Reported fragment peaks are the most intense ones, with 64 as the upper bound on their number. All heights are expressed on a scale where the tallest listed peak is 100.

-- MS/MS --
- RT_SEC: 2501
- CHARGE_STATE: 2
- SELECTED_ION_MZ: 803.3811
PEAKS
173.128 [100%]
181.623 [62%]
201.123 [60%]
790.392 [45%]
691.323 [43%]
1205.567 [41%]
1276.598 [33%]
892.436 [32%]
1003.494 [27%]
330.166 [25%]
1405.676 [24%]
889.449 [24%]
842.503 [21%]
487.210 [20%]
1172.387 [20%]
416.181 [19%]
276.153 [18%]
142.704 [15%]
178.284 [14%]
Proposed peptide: TVEASDNVVSDNVEK
Confidence: very strong
Could also be: none
Chemical formula: C65H108N18O29; Calculated mass: 1604.7530 Da; Share of listed intensity explained: 65%; Cleavages seen: 8 of 14; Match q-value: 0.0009
Labelled peaks:
173.13  a2
201.12  b2
790.39  y7
691.32  y6
1205.57  y11
1276.60  y12
1003.49  y9
330.17  b3
889.45  y8
276.15  y2

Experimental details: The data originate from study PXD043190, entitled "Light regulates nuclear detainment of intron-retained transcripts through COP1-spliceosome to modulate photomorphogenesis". The sample comes from Arabidopsis thaliana. Sample conditions: genotype: DCS1 overexpression (YFP tag); treatment: immunoprecipitation bait DCS1 (YFP tag). Peptides were produced with trypsin as the protease. Measured on Orbitrap Fusion (HCD).